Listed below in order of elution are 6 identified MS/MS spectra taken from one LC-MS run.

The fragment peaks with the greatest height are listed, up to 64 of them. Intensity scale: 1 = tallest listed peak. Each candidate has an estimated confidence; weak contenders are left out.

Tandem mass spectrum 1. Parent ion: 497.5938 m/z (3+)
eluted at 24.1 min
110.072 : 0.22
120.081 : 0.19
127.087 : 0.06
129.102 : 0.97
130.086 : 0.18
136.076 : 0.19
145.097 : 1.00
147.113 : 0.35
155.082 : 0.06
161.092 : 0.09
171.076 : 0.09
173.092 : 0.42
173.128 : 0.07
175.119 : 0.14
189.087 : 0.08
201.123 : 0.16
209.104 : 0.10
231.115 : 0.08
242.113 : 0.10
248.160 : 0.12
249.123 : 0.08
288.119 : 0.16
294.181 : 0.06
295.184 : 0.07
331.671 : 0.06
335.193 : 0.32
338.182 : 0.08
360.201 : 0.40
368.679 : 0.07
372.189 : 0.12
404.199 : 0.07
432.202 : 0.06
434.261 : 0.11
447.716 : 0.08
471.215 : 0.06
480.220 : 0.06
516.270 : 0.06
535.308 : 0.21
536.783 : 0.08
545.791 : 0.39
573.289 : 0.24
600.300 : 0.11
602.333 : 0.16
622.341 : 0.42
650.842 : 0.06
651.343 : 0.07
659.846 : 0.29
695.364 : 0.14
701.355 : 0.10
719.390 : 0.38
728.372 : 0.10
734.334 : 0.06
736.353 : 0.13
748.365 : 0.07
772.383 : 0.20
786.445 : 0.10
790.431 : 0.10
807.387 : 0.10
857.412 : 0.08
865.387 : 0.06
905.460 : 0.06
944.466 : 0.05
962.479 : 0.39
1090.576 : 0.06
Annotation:
m/z 147.11: y1 +K
m/z 248.16: y2 +T
m/z 335.19: y3 +S
m/z 434.26: y4 +V
m/z 535.31: y5 +T
m/z 622.34: y6 +S
m/z 719.39: y7 +P
m/z 360.20: y7²⁺
m/z 790.43: y8 +A
m/z 905.46: y9 +D
m/z 962.48: y10 +G
m/z 1090.58: y11 +K
m/z 545.79: y11²⁺
m/z 602.33: y12²⁺ +I
m/z 659.85: y13²⁺ +D
m/z 695.36: y14²⁺ +A
m/z 173.09: b2 +TA
m/z 288.12: b3 +D
m/z 772.38: b8
m/z 129.10: y1-H2O
m/z 130.09: y1-NH3
m/z 944.47: y10-H2O
m/z 536.78: y11-H2O²⁺
m/z 650.84: y13-H2O²⁺
m/z 155.08: b2-H2O
m/z 145.10: a2
m/z 173.13: TV-CO internal
m/z 201.12: TV internal
m/z 372.19: KGDA internal
m/z 651.34: y13-H2O²⁺ M+1
Suggested sequence: TADIKGDAPSTVSTK (prob. 99%)
Share of listed intensity explained: 69%
Probably mixed in: TSAYGHFGR/2 at m/z 498.24, with y1 175.12, b2 189.09, y4 516.27, y5 573.29, y6 736.35, y7 807.39

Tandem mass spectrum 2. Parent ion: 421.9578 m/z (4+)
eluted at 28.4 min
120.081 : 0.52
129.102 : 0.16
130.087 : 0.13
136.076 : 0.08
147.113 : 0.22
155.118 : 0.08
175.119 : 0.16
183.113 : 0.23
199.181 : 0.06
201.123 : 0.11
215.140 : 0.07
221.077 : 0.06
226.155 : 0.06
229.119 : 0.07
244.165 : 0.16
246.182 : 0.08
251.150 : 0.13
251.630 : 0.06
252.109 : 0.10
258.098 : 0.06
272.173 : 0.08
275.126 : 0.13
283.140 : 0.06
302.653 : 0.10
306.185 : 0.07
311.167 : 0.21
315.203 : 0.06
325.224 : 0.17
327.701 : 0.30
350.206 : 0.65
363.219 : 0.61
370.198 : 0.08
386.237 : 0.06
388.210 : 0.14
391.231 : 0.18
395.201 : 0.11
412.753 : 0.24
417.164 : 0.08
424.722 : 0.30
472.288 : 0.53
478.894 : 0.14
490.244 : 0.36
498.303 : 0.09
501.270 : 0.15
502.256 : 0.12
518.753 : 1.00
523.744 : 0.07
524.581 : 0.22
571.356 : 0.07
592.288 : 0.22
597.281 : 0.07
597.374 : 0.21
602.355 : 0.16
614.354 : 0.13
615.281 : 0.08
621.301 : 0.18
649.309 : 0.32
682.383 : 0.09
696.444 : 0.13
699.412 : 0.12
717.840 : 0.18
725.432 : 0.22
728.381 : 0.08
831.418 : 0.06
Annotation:
m/z 175.12: y1 +R
m/z 395.20: y3 +GY
m/z 621.30: y5 +PE
m/z 424.72: y7²⁺ +AR
m/z 490.24: y8²⁺ +M
m/z 518.75: y9²⁺ +G
m/z 592.29: y10²⁺ +F
m/z 717.84: y12²⁺ +HN
m/z 478.89: y12³⁺
m/z 524.58: y13³⁺ +H
m/z 251.15: b2 +LH
m/z 388.21: b3 +H
m/z 502.26: b4 +N
m/z 251.63: b4²⁺
m/z 831.42: y7-NH3
m/z 370.20: b3-H2O
m/z 120.08: immonium F
m/z 136.08: immonium Y
Suggested sequence: LHHNFGMARPEGYR (prob. 99%)
Share of listed intensity explained: 36%

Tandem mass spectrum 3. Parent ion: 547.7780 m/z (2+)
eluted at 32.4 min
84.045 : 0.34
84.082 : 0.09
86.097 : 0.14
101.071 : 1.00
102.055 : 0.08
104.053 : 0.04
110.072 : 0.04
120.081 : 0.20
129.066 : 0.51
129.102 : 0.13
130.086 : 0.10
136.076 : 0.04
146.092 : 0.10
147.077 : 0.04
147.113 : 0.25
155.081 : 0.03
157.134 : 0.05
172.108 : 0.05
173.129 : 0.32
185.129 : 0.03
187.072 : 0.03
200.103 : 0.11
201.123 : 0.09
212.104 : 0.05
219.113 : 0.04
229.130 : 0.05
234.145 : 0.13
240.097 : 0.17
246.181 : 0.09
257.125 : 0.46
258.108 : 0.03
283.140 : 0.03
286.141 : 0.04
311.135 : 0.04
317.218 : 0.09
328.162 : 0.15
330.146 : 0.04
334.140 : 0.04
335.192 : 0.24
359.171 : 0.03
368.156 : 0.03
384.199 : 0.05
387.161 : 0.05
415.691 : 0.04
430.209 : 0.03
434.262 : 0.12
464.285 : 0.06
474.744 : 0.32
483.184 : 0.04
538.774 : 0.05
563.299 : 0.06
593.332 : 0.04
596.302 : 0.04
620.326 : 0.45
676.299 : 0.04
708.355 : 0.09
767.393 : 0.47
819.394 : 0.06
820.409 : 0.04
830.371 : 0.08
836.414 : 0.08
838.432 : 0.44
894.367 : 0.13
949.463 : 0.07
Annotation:
m/z 147.11: y1 +K
m/z 234.15: y2 +S
m/z 335.19: y3 +T
m/z 434.26: y4 +V
m/z 563.30: y5 +E
m/z 620.33: y6 +G
m/z 767.39: y7 +F
m/z 384.20: y7²⁺
m/z 838.43: y8 +A
m/z 129.07: b2 +GA
m/z 257.13: b3 +Q
m/z 328.16: b4 +A
m/z 129.10: y1-H2O
m/z 130.09: y1-NH3
m/z 949.46: y9-NH3
m/z 474.74: y9-H2O²⁺
m/z 240.10: b3-NH3
m/z 311.14: b4-NH3
m/z 101.07: a2
m/z 229.13: a3
m/z 538.77: precursor-H2O²⁺
m/z 172.11: AQ-CO internal
m/z 173.13: VT-CO internal
m/z 187.07: GE internal
m/z 200.10: AQ internal
m/z 201.12: VT internal
m/z 219.11: AF internal
m/z 286.14: GEV internal
m/z 334.14: FGE internal
m/z 84.05: immonium E-H2O
m/z 84.08: immonium K-NH3
m/z 102.06: immonium E
m/z 120.08: immonium F
Suggested sequence: GAQAFGEVTSK (prob. 99%)
Share of listed intensity explained: 80%

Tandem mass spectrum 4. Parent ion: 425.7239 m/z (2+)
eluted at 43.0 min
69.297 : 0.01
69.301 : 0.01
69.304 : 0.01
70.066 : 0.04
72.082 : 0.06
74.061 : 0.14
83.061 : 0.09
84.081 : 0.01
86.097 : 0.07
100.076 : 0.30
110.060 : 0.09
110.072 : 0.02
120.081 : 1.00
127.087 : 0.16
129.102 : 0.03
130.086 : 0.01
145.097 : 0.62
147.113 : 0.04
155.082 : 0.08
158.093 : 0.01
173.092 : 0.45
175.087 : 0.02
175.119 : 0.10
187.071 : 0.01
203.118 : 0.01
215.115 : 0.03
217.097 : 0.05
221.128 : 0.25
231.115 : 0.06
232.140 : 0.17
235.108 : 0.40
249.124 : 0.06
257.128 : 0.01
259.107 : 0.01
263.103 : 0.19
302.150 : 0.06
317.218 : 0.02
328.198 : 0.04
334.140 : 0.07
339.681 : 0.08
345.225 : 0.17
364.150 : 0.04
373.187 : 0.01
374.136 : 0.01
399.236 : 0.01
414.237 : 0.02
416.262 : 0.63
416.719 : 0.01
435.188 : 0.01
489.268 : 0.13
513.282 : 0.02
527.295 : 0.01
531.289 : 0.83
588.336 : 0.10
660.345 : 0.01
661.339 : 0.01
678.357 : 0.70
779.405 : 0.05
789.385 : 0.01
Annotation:
m/z 175.12: y1 +R
m/z 232.14: y2 +G
m/z 345.23: y3 +L
m/z 416.26: y4 +A
m/z 531.29: y5 +D
m/z 678.36: y6 +F
m/z 339.68: y6²⁺
m/z 779.41: y7 +T
m/z 173.09: b2 +AT
m/z 435.19: b4 +FD
m/z 158.09: y1-NH3
m/z 215.12: y2-NH3
m/z 328.20: y3-NH3
m/z 399.24: y4-NH3
m/z 513.28: y5-H2O
m/z 660.35: y6-H2O
m/z 155.08: b2-H2O
m/z 302.15: b3-H2O
m/z 145.10: a2
m/z 416.72: precursor-H2O²⁺
m/z 187.07: DA internal
m/z 221.13: TF-CO internal
m/z 231.12: TF-H2O internal
m/z 235.11: FD-CO internal
m/z 249.12: TF internal
m/z 263.10: FD internal
m/z 334.14: FDA internal
m/z 364.15: TFD internal
m/z 74.06: immonium T
m/z 86.10: immonium L/I
m/z 120.08: immonium F
Suggested sequence: ATFDALGR (prob. 99%)
Share of listed intensity explained: 83%

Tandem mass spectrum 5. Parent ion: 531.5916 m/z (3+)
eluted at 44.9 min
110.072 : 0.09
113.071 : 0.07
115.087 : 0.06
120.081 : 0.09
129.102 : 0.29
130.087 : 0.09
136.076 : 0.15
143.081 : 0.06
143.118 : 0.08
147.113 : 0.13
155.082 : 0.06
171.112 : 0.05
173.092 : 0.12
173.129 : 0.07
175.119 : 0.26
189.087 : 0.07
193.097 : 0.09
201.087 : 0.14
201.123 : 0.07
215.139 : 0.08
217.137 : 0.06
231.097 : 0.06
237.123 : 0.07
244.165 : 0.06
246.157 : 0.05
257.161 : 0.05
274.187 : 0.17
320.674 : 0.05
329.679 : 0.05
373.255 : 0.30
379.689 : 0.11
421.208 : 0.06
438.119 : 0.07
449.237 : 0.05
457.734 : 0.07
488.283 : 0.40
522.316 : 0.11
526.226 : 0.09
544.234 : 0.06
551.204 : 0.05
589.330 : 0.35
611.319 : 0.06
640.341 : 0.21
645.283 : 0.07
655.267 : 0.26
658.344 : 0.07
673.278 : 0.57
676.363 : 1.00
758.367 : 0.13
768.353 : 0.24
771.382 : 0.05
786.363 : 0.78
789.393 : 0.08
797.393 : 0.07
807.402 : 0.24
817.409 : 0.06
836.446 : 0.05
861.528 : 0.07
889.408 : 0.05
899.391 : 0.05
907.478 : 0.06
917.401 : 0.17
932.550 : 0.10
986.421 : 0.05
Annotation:
m/z 175.12: y1 +R
m/z 274.19: y2 +V
m/z 373.26: y3 +V
m/z 488.28: y4 +D
m/z 589.33: y5 +T
m/z 676.36: y6 +S
m/z 807.40: y7 +M
m/z 544.23: b4
m/z 673.28: b5 +E
m/z 786.36: b6 +L
m/z 917.40: b7 +M
m/z 257.16: y2-NH3
m/z 329.68: y6-H2O²⁺
m/z 789.39: y7-H2O
m/z 526.23: b4-H2O
m/z 655.27: b5-H2O
m/z 768.35: b6-H2O
m/z 899.39: b7-H2O
m/z 986.42: b8-H2O
m/z 231.10: a2
m/z 645.28: a5
m/z 758.37: a6
m/z 889.41: a7
m/z 189.09: ST internal
Suggested sequence: EEREELMSTDVVR (prob. 99%)
Share of listed intensity explained: 62%

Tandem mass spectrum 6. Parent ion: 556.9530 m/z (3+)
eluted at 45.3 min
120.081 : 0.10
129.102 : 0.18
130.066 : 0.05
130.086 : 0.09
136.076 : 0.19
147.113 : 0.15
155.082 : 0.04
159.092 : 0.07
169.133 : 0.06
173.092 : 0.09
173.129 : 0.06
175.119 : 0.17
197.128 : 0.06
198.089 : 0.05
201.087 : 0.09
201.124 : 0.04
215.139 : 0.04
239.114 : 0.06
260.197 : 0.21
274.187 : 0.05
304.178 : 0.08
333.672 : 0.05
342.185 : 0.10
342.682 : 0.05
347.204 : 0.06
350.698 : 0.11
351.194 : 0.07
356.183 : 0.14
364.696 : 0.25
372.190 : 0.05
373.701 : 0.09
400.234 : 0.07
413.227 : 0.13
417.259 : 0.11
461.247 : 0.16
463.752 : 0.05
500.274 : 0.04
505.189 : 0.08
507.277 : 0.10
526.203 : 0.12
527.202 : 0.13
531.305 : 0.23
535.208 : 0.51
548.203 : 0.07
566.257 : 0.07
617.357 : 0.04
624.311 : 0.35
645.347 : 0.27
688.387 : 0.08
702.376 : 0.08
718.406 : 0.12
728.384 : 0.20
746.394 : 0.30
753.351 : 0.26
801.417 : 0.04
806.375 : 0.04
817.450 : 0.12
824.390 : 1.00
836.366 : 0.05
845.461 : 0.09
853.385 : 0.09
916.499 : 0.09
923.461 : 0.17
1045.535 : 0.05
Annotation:
m/z 175.12: y1 +R
m/z 347.20: y3 +AT
m/z 461.25: y4 +N
m/z 624.31: y5 +Y
m/z 753.35: y6 +E
m/z 824.39: y7 +A
m/z 923.46: y8 +V
m/z 304.18: b2 +RF
m/z 417.26: b3 +L
m/z 531.31: b4 +N
m/z 645.35: b5 +N
m/z 746.39: b6 +T
m/z 373.70: b6²⁺
m/z 845.46: b7 +V
m/z 916.50: b8 +A
m/z 1045.54: b9 +E
m/z 806.38: y7-H2O
m/z 400.23: b3-NH3
m/z 728.38: b6-H2O
m/z 364.70: b6-H2O²⁺
m/z 155.08: AT-H2O internal
m/z 173.09: AT internal
m/z 173.13: TV-CO internal
m/z 201.09: AE internal
m/z 201.12: TV internal
m/z 120.08: immonium F
m/z 136.08: immonium Y
Suggested sequence: RFLNNTVAEYNATR (prob. 99%)
Share of listed intensity explained: 57%

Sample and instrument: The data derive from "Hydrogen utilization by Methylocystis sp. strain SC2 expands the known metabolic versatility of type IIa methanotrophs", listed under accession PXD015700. Organism(s): Methylocystis hydrogenophila. Conditions of this sample: strain: SC2; material: cells. Cleaved with trypsin. Instrument of acquisition: Q Exactive.